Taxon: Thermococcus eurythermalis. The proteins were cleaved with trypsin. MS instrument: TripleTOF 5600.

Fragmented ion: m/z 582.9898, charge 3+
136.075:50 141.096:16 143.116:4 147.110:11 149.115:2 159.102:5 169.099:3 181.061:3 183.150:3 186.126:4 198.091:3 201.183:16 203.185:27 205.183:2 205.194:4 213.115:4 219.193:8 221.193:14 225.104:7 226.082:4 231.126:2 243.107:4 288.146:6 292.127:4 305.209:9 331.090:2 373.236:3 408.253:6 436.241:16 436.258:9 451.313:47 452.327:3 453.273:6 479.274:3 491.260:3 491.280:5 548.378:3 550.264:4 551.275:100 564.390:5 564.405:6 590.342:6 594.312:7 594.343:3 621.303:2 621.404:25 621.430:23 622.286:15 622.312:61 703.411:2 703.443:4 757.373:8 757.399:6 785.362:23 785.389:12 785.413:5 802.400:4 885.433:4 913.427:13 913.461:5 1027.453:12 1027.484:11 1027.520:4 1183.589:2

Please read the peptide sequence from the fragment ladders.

The precursor's neutral mass is 1745.948 Da, given m/z 582.9898 and charge 3+.

y series, read from the C-terminus, starting from water plus a proton (19.018):
y1 451.313: +432.295 = K(+304.21)
y2 564.405: +113.092 = L/I
y3 621.430: +57.025 = G
Remainder from the last y ion to MH+: 1125.52 = a gap (residues unknown)

b series from the N-terminal end, starting value H+ (1.007):
b1 436.258: +435.251 = M with the terminal +304.21
b2 551.275: +115.017 = D
b3 622.312: +71.037 = A
b4 785.389: +163.077 = Y
b6 1027.484: +242.095 = perhaps N + Q (order unknown)
b? 1183.589: +156.105 = perhaps R, or G + V (order unknown)
Remaining mass between the last b ion and MH+ - H2O: 545.36 = a gap (residues unknown)

Joining the ladders at b 1027.484 and y 621.430: 99.05 = V

Combined: (itraq8)-MDAY[242.095 Da]VGLK(itraq8). These steps give only the mass of each gap. I and L are not distinguished.

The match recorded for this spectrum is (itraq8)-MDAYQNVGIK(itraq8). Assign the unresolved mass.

Gap 242.095 -> QN (242.102)
Total: 1745.960 Da calculated, 1745.948 Da from the precursor.

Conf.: 99%
Peaks accounted for: imm. Y (136.075); QN internal (243.107); YQ internal (292.127); whole tag (305.209); a(1)+ (408.253); b(1)+ (436.258); y(1)+ (451.313); b(2)+ (551.275); y(2)+ (564.405); y(8)-NH3++ (590.342); a(3)+ (594.312); y(3)+ (621.430); b(3)+ (622.312); y(4)-NH3+ (703.443); a(4)+ (757.399); b(4)+ (785.389); b(5)+ (913.427); b(6)+ (1027.484); b(8)+ (1183.589)